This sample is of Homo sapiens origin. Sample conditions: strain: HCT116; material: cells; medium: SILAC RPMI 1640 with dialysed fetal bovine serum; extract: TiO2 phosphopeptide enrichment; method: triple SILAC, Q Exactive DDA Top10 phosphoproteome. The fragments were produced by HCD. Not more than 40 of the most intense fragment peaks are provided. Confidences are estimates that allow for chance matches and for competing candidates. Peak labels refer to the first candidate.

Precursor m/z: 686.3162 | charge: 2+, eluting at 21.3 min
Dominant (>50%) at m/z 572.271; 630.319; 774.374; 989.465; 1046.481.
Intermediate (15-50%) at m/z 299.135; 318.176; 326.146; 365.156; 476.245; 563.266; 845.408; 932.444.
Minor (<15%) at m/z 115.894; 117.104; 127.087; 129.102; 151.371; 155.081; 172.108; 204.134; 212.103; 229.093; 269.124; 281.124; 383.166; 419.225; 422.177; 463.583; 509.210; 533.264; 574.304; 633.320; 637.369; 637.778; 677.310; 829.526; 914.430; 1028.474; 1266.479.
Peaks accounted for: y2 = 204.134 | y4 = 318.176 | y5 = 419.225 | y6 = 476.245 | y7 = 533.264 | y8 = 630.319 | y10 = 774.374 | y11 = 845.408 | y12 = 932.444 | y13 = 989.465 | y14 = 1046.481 | y15^2+ = 572.271 | b4 = 229.093 | b5 = 326.146 | b6 = 383.166 | y1-H2O = 129.102 | y12-H2O = 914.430 | y14-H2O = 1028.474 | y15-H2O^2+ = 563.266 | b6-H2O = 365.156 | b7-H2O = 422.177 | b8-H2O = 509.210 | parent-H2O^2+ = 677.310 | int GP-CO = 127.087 | int GP = 155.081 | int GGP = 212.103 | int GGGP = 269.124 | int PGGS = 299.135
Peptide call: GGGGPGGSASGPGGTGGGK (confidence 99%)
Modifications: none
Formula: C53H86N20O23
Calculated monoisotopic mass: 1370.6175 Da
Bond coverage: 12 of 18
Observed mass: 1370.618 Da
Order not shown by the fragments: S10-G11, G18-K19